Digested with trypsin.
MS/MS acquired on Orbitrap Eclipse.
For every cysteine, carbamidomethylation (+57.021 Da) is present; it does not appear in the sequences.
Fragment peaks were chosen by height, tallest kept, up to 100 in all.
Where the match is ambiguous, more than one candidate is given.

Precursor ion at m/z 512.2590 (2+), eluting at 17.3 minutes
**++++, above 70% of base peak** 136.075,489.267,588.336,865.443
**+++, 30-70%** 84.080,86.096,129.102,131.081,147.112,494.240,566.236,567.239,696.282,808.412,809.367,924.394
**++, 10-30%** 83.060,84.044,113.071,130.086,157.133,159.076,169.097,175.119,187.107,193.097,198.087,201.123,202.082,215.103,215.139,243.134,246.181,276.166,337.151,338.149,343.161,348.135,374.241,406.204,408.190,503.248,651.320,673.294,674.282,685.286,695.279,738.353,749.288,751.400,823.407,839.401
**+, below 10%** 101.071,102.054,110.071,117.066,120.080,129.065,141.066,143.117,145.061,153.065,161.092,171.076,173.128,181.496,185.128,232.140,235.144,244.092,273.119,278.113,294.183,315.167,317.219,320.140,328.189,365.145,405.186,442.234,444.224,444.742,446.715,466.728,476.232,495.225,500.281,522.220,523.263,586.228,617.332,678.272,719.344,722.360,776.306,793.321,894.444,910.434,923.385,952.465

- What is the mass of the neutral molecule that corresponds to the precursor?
  1022.503 Da, obtained as 2 × (m/z − 1.00728).

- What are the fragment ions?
  84.080 (immonium K-NH3); 129.102 (y1-H2O); 130.086 (y1-NH3); 131.081 (a2); 136.075 (immonium Y); 141.066 (b2-H2O); 147.112 (y1); 159.076 (b2); 198.087 (b3-H2O); 202.082 (internal SGG); 244.092 (internal N(deam)GA); 246.181 (y2); 273.119 (b4); 278.113 (internal GGY); 317.219 (y3); 343.161 (internal VN(deam)GA); 365.145 (internal SGGY); 374.241 (y4); 489.267 (y5); 503.248 (prec-H2O(2+)); 588.336 (y6); 751.400 (y7); 808.412 (y8); 865.443 (y9); 952.465 (y10)

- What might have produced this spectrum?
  {"ASGGYVN(deam)GAVK": 0.99}

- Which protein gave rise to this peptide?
  Protein ACTIVITY OF BC1 COMPLEX KINASE 8 (KIW84_052102, A0A9D4WR81, Pisum sativum), residues 79 to 89.

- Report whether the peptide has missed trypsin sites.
  No missed sites.

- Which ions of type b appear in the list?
  b2 and b4.

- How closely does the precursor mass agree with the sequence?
  The computed m/z is 512.2589; the error is therefore +0.2 ppm.